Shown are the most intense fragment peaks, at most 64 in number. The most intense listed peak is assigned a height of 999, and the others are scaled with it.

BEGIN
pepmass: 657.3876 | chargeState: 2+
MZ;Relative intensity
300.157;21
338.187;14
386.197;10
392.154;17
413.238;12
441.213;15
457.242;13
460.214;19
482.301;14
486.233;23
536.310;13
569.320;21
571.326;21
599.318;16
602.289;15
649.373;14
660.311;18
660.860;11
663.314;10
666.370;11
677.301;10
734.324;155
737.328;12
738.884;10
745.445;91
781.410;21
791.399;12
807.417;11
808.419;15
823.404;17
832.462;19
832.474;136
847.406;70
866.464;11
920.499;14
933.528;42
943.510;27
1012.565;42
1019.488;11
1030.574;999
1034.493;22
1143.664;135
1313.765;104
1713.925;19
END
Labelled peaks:
745.445	y7
832.474	y8
933.528	y9
1030.574	y10
1143.664	y11
482.301	b5
569.320	b6
666.370	b7
1012.565	y10-H2O
1313.765	precursor
What it could be:
1. LGLPTSPLSSTLK: confident, 99%
PTMs: none | Precursor mass error: +0.3 ppm | Matched intensity: 69% | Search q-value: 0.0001 | Taxon: Mus musculus | Precursor neutral mass: 1312.761 Da

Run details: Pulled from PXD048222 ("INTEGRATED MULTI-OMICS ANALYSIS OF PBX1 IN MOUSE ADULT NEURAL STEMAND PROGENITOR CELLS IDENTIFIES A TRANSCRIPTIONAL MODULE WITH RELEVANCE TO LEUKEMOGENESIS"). Source organism: Mus musculus. Digestion was done with trypsin. Instrument for these spectra: timsTOF Pro 2. Peaks come from MaxQuant's processed lists, in which most multiply charged fragments are given as 1+.